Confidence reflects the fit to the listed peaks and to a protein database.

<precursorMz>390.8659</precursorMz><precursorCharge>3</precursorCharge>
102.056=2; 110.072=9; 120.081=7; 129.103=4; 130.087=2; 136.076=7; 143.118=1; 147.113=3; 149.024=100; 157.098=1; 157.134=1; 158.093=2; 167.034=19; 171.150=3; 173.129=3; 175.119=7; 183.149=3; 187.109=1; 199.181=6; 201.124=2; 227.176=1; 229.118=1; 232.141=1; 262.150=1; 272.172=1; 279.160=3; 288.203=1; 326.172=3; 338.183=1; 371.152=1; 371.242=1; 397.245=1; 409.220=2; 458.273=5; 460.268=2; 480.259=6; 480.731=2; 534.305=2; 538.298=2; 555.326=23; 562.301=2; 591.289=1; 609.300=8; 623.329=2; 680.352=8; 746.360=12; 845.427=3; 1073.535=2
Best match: PLDVHEAFSR
Confidence: high
Runners-up: none close
Mods: none; Elemental formula: C52H79N15O16; Error: -6.0 ppm; Cleavages seen: 9 of 9; Protein match: Fatty acyl-CoA reductase (Tb08.30K1.500, Q57TU9); Protein positions: 2-11; Species: Trypanosoma brucei
Marked peaks:
102.056=2 <imm. E>; 110.072=9 <imm. H>; 120.081=7 <imm. F>; 129.103=4 <?>; 130.087=2 <?>; 136.076=7 <?>; 143.118=1 <?>; 147.113=3 <?>; 149.024=100 <?>; 157.098=1 <?>; 157.134=1 <?>; 158.093=2 <y1-NH3+>; 167.034=19 <?>; 171.150=3 <?>; 173.129=3 <?>; 175.119=7 <y1+>; 183.149=3 <a2+>; 187.109=1 <?>; 199.181=6 <?>; 201.124=2 <?>; 227.176=1 <?>; 229.118=1 <?>; 232.141=1 <?>; 262.150=1 <y2+>; 272.172=1 <?>; 279.160=3 <?>; 288.203=1 <?>; 326.172=3 <b3+>; 338.183=1 <?>; 371.152=1 <?>; 371.242=1 <?>; 397.245=1 <?>; 409.220=2 <y3+>; 458.273=5 <?>; 460.268=2 <?>; 480.259=6 <y4+>; 480.731=2 <y8++>; 534.305=2 <a5+>; 538.298=2 <?>; 555.326=23 <?>; 562.301=2 <b5+>; 591.289=1 <y5-H2O+>; 609.300=8 <y5+>; 623.329=2 <?>; 680.352=8 <?>; 746.360=12 <y6+>; 845.427=3 <y7+>; 1073.535=2 <y9+>

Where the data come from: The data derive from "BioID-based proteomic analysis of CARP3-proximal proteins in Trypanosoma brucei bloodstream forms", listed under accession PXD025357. Origin (species): Trypanosoma brucei. The sample: material: cells; time: bloodstream form. Enzyme used for proteolysis: trypsin. Instrument = Q Exactive. Charge deconvolution was applied to those fragments whose charge was readable.